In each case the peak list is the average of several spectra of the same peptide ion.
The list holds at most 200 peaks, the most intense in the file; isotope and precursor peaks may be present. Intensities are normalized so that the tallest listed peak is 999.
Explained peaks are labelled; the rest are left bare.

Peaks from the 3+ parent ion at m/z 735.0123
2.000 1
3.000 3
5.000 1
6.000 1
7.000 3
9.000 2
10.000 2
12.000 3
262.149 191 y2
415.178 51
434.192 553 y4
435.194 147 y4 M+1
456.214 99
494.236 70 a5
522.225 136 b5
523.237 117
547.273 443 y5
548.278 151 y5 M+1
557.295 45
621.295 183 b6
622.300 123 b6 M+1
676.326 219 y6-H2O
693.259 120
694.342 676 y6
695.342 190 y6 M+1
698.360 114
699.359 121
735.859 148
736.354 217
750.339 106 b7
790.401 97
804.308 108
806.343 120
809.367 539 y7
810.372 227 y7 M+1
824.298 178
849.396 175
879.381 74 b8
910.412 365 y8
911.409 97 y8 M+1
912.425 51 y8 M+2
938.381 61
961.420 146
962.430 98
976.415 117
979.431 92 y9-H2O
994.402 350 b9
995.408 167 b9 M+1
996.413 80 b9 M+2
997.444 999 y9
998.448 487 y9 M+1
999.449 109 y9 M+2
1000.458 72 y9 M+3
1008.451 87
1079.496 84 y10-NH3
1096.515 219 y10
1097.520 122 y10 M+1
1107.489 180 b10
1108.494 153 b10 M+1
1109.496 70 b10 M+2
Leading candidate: GIMGYVEEDLVSTDFLGDSR
P(correct): 0.99
Modified residues: none
Calculated monoisotopic mass: 2202.0151 Da
Intensity explained: 78%
Backbone bonds with an ion: 13 of 19
Protein: Glyceraldehyde-3-phosphate dehydrogenase 1, cytosolic (GAPC1, P08735)
Organism: Zea mays

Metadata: The sample was taken from Zea mays. MS/MS fragmentation: CID.